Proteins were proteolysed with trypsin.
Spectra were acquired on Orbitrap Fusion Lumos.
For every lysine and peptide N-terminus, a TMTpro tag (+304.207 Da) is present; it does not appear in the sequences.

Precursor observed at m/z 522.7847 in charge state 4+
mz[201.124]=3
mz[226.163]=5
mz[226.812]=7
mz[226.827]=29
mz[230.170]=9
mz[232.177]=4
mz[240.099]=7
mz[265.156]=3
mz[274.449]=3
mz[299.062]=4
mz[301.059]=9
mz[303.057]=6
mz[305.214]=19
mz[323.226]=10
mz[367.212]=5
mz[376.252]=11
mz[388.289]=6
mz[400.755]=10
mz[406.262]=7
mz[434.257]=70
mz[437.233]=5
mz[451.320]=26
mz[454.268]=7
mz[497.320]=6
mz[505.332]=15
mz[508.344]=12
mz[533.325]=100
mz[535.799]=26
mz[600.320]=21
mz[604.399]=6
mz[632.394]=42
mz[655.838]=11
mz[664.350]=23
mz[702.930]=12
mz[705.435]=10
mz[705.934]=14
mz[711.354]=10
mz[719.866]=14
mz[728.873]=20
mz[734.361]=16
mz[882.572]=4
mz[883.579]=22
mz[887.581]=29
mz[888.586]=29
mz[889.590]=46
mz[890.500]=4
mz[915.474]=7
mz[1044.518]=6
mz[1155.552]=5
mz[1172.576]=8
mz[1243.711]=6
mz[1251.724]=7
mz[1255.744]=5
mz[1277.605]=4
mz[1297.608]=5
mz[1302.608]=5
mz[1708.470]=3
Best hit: EVVEQEYRDQGK
Probability correct: 99%
Close rivals: none found
Modified residues: only the fixed ones
Bonds covered: 9 of 11
Observed mass: 2087.110 Da
Order not fixed by the main ion series: R8-Q10
Assigned peaks: 533.325 (b(2)), 434.257 (b(1)), 632.394 (b(3)), 535.799 (y(6)++), 451.320 (y(1)), 664.350 (y(8)++), 600.320 (y(7)++), 728.873 (y(9)++), 305.214 (tag ion), 505.332 (a(2)), 719.866 (y(9)-H2O++), 508.344 (y(2)), 655.838 (y(8)-NH3++), 406.262 (a(1)), 454.268 (y(5)++), 604.399 (a(3)), 367.212 (y(4)-H2O++), 226.163 (y(1)++), 890.500 (y(5)-NH3)